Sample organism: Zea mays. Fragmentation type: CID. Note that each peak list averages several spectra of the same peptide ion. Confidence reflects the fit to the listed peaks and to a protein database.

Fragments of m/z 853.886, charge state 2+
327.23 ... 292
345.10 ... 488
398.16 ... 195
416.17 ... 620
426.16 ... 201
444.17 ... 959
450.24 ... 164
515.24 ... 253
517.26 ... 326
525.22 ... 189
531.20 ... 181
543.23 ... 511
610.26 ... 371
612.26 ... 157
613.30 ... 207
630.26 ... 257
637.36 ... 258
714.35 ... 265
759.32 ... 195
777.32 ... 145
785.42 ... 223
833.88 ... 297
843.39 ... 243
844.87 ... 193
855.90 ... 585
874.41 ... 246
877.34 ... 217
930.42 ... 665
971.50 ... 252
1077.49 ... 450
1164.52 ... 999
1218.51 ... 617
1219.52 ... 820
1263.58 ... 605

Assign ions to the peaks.
1164.52 -> y(10), 444.17 -> b(5), 930.42 -> y(8), 416.17 -> a(5), 1263.58 -> y(11), 543.23 -> b(6), 345.10 -> b(4), 1077.49 -> y(9), 714.35 -> y(6), 630.26 -> b(7), 515.24 -> a(6), 843.39 -> y(7), 613.30 -> y(5), 426.16 -> b(5)-H2O, 759.32 -> b(8)-H2O, 844.87 -> parent-H2O^2+, 525.22 -> b(6)-H2O, 450.24 -> y(4), 612.26 -> b(7)-H2O, 777.32 -> b(8)

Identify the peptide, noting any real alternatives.
DGDGVVSFSETYGAFR
Posterior probability: 0.99

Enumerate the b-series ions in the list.
b4, b5, b6, b7 and b8.

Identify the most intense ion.
The ion y(10) gives the peak at m/z 1164.52; it corresponds to the last 10 residues (SFSETYGAFR), charge 1+.

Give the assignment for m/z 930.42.
m/z 930.42, ion y(8), the last 8 residues (SETYGAFR), charge 1+.

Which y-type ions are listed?
y4, y5, y6, y7, y8, y9, y10 and y11.